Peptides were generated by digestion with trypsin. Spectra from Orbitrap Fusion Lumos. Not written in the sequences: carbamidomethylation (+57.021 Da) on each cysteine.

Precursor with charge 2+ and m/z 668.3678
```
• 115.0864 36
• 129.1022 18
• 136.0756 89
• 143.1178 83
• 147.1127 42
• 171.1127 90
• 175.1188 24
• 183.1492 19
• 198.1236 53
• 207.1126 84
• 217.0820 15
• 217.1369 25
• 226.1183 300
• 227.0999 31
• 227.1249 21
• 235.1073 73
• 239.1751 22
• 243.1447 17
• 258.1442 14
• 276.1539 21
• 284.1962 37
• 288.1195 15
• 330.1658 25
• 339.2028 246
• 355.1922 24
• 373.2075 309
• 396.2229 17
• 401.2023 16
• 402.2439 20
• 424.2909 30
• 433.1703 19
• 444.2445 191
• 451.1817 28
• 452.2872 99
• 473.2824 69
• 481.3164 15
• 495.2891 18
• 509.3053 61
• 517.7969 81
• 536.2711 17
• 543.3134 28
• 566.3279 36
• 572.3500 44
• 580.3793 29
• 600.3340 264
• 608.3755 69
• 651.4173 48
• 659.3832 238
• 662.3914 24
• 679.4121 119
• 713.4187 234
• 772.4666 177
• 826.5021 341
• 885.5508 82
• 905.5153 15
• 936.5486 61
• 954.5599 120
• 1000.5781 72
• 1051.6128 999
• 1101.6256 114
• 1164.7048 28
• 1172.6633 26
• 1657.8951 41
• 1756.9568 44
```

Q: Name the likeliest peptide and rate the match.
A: YATDLLSVALNR
Match confidence: high
Next best: none

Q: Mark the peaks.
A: 136.08 Y immonium, 175.12 y1, 207.11 a2, 235.11 b2, 258.14 int. SVA, 284.20 int. VAL, 288.12 int. ATD, 330.17 int. TDL, 401.20 int. ATDL, 402.24 y3, 433.17 b4-H2O, 451.18 b4, 473.28 y4, 572.35 y5, 659.38 y6, 772.47 y7, 885.55 y8, 1000.58 y9, 1101.63 y10, 1172.66 y11